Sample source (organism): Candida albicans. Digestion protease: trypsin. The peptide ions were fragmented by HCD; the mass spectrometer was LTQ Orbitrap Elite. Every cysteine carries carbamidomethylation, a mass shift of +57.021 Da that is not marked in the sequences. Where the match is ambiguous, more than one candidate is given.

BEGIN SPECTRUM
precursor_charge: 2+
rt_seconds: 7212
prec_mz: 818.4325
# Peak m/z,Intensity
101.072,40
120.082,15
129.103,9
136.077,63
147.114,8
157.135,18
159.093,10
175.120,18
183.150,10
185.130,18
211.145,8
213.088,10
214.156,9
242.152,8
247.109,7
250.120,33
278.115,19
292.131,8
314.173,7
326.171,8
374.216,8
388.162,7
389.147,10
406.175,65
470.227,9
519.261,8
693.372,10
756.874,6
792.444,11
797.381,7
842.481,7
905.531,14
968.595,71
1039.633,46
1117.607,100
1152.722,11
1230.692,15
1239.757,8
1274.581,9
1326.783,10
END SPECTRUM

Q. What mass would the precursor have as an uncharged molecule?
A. In daltons, 1634.850, from (m/z − 1.00728) × 2.

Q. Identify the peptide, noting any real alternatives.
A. {"NYQLPDIVYNLQR": "99%"}

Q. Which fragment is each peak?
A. 175.120 y1, 693.372 y5, 792.444 y6, 905.531 y7, 1117.607 y9, 1230.692 y10, 278.115 b2, 406.175 b3, 519.261 b4, 388.162 b3-18, 389.147 b3-17, 250.120 a2, 183.150 internal-LP-28, 211.145 internal-LP, 213.088 internal-PD, 214.156 internal-QL-28, 242.152 internal-QL, 292.131 internal-YQ, 326.171 internal-LPD, 101.072 imm. Q, 136.077 imm. Y

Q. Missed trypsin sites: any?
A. The peptide contains none.

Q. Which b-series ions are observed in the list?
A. b2, b3 and b4.